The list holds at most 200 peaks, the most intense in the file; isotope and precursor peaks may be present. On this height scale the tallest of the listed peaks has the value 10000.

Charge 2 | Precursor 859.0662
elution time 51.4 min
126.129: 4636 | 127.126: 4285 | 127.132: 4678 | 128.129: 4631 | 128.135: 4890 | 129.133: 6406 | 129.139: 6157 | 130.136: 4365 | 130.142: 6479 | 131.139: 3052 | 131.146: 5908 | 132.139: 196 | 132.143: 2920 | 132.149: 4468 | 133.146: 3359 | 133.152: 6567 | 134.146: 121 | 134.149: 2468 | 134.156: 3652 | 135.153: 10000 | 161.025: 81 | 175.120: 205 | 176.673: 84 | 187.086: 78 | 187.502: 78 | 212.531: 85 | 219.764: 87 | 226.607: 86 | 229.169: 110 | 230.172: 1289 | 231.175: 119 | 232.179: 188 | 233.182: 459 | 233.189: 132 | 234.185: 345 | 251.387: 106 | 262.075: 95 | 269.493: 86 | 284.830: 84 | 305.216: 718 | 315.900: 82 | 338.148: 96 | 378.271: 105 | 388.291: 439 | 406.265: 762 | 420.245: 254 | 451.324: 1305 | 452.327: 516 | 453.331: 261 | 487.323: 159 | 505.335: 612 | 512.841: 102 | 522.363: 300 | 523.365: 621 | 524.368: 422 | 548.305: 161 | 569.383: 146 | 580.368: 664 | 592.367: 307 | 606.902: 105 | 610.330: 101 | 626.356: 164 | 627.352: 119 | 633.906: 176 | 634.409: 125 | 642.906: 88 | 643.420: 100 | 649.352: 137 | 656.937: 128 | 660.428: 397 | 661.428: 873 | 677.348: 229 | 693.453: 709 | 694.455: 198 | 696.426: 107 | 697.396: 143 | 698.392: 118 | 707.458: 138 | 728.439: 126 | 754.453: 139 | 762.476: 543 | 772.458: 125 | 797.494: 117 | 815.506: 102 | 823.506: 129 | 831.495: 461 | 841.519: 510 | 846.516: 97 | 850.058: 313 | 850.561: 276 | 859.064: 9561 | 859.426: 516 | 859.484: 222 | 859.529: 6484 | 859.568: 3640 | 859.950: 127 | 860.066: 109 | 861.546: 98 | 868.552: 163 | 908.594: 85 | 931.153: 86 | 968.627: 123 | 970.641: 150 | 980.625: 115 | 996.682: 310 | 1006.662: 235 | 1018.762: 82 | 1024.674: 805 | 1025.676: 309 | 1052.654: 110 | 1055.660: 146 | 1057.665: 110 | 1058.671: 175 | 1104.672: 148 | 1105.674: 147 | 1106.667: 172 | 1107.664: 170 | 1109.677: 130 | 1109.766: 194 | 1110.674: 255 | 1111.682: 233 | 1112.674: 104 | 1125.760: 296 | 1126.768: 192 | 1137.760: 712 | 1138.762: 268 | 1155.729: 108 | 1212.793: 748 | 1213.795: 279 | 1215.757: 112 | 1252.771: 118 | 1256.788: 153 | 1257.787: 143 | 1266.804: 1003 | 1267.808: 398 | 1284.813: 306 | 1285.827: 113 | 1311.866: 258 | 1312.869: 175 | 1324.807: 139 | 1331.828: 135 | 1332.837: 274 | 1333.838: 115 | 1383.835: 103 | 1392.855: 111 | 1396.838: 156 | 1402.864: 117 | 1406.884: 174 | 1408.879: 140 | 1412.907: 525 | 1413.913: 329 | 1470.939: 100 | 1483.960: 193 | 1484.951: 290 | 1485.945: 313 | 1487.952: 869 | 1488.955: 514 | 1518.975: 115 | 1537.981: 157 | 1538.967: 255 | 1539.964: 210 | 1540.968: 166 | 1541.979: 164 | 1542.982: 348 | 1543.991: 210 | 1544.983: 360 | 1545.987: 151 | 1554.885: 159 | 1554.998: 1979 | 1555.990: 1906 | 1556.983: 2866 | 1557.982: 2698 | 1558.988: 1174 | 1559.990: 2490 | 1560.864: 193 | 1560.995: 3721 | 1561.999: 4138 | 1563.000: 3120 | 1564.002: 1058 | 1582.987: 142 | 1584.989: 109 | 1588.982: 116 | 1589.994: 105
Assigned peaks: 451.324 is y1 +K(+304.21) | 580.368 is y2 +E | 693.453 is y3 +L | 1125.760 is y4 +K(+304.21) | 1212.793 is y5 +S | 606.902 is y5^2+ | 1311.866 is y6 +V | 406.265 is b1 +(+304.21)-T | 505.335 is b2 +V | 592.367 is b3 +S | 1024.674 is b4 +K(+304.21) | 512.841 is b4^2+ | 1137.760 is b5 +L | 569.383 is b5^2+ | 1266.804 is b6 +E | 633.906 is b6^2+ | 487.323 is b2-H2O | 1006.662 is b4-H2O | 378.271 is a1 | 996.682 is a4 | 1109.766 is a5 | 850.058 is precursor-H2O^2+ | 859.064 is precursor^2+ | 762.476 is internal-SK(+304.21)LE | 305.216 is tag ion | 126.129 is tag reporter | 127.126 is tag reporter | 127.132 is tag reporter | 128.129 is tag reporter | 128.135 is tag reporter | 129.133 is tag reporter | 129.139 is tag reporter | 130.136 is tag reporter | 130.142 is tag reporter | 131.139 is tag reporter | 131.146 is tag reporter | 132.139 is tag reporter | 132.143 is tag reporter | 132.149 is tag reporter | 133.146 is tag reporter | 133.152 is tag reporter | 134.146 is tag reporter | 134.149 is tag reporter | 134.156 is tag reporter | 135.153 is tag reporter | 452.327 is y1 13C | 453.331 is y1 13C2 | 634.409 is b6^2+ 13C | 694.455 is y3 13C | 850.561 is precursor-H2O^2+ 13C | 1025.676 is b4 13C | 1126.768 is y4 13C | 1138.762 is b5 13C | 1213.795 is y5 13C | 1267.808 is b6 13C | 1312.869 is y6 13C
Sequences that fit:
1. (+304.21)-TVSK(+304.21)LEK(+304.21) (prob. 98%)
Backbone bonds with an ion: 6 of 6; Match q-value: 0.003; Protein match: Tropomyosin alpha-4 chain (Tpm4, Q6IRU2); Position in protein: 209-215; Protein's organism: Mus musculus; Measured neutral mass: 1716.118 Da; Residues whose order the peaks leave open: none

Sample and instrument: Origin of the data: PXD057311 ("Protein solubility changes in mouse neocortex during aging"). Biological source: Mus musculus. Sample details: run type: fraction series; material: neocortex; fraction: basic pH fraction 20. Proteolysis: trypsin. The fragmentation method was HCD, and the measurements were made on Orbitrap Exploris 480.